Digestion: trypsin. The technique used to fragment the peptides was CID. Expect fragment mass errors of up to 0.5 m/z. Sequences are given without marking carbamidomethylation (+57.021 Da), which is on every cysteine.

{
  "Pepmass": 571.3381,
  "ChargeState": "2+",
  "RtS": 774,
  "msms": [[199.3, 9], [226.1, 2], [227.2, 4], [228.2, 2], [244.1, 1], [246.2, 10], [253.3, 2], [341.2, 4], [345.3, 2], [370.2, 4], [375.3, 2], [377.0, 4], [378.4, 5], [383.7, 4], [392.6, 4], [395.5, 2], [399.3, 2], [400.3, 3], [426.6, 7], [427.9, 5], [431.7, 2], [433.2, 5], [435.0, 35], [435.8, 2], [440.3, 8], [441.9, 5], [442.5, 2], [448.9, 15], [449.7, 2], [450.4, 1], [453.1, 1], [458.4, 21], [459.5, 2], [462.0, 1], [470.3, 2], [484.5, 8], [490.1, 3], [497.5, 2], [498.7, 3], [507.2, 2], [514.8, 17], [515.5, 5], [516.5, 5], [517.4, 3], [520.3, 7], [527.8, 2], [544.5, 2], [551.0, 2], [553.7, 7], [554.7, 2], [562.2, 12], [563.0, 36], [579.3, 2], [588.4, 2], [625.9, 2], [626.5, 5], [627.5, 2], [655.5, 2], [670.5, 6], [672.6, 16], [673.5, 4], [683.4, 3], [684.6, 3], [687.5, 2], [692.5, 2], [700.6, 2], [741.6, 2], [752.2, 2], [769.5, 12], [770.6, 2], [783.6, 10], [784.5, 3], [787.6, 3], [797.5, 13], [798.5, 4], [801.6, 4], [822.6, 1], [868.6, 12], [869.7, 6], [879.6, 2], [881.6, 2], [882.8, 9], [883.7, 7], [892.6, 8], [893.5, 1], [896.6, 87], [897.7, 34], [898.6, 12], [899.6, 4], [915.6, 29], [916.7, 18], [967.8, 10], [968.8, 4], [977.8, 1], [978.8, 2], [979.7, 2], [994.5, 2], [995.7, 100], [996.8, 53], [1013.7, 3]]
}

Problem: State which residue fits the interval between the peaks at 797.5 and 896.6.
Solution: Subtraction gives 99.1, which matches the residue mass of valine (V) (99.1).

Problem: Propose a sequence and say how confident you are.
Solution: LINERGNVVK
Assignment confidence: 0.99

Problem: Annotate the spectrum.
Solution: {"995.7": "b9", "896.6": "b8", "996.8": "b9 M+1", "897.7": "b8 M+1", "915.6": "y8", "458.4": "y8^2", "916.7": "y8 M+1", "514.8": "y9^2", "672.6": "y6", "448.9": "b8^2", "797.5": "b7", "868.6": "a8", "769.5": "a7", "246.2": "y2", "783.6": "y7-18", "199.3": "a2", "626.5": "b5", "673.5": "y6 M+1", "801.6": "y7", "798.5": "b7 M+1", "683.4": "b6", "345.3": "y3", "627.5": "b5 M+1"}

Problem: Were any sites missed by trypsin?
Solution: The count is 1, after R5.